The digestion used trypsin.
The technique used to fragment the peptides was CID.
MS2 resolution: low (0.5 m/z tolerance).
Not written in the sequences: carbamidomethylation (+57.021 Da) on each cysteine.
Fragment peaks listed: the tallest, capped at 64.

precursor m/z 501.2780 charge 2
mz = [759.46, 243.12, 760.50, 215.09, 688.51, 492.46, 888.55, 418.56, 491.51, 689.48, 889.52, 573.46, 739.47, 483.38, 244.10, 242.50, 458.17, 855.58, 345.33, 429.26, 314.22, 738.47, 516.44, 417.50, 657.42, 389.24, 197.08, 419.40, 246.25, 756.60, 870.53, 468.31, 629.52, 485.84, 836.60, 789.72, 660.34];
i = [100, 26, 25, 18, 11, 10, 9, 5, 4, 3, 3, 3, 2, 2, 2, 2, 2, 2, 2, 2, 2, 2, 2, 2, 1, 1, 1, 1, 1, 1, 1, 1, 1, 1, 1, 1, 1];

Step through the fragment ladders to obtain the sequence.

The precursor has m/z 501.2780 and charge 2+, which gives a neutral mass of 1000.541 Da.

Here is the y series, read from the C-terminus and starting from water plus a proton (19.018):
y2 246.25: +227.23 = a gap, perhaps A + R, or K/Q + V, or L/I + N
y3 345.33: +99.08 = V
y5 573.46: +228.13 = a gap, perhaps D + L/I, or E + V, or M + P, or N + N
y6 688.51: +115.05 = D
y7 759.46: +70.95 = A
y8 888.55: +129.09 = E
What is left from the last y ion to MH+: 113.00 = L/I

b series read N-terminus first; origin at a proton (1.007):
b2 243.12: +242.11 = a gap, perhaps E + L/I, or K/Q + N
b 429.26: +186.14 = a gap, perhaps W, or A + D, or E + G, or S + V
b 657.42: +228.16 = a gap, perhaps D + L/I, or E + V, or M + P, or N + N
b 855.58: +198.16 = a gap, perhaps P + T, or V + V
From the final b ion to the whole peptide (MH+ minus water): 127.96 = K/Q

b 855.58 plus y 246.25 differs from the neutral mass plus two protons by 99.27 = V

Partial sequence: LEAD(228.16 Da)VV(K/Q). Any L could be I.

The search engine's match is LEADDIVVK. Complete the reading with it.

Gap 228.16 -> DI (228.111)
Its calculated mass is 1000.544 Da, and the precursor gives 1000.541.

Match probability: 99%
Labelled peaks: {"y7": 759.46, "b2": 243.12, "y7 iso1": 760.50, "a2": 215.09, "y6": 688.51, "precursor-18^2": 492.46, "y8": 888.55, "y6 iso1": 689.48, "y8 iso1": 889.52, "y5": 573.46, "b7-17": 739.47, "b8": 855.58, "y3": 345.33, "b4": 429.26, "b6": 657.42, "y2": 246.25}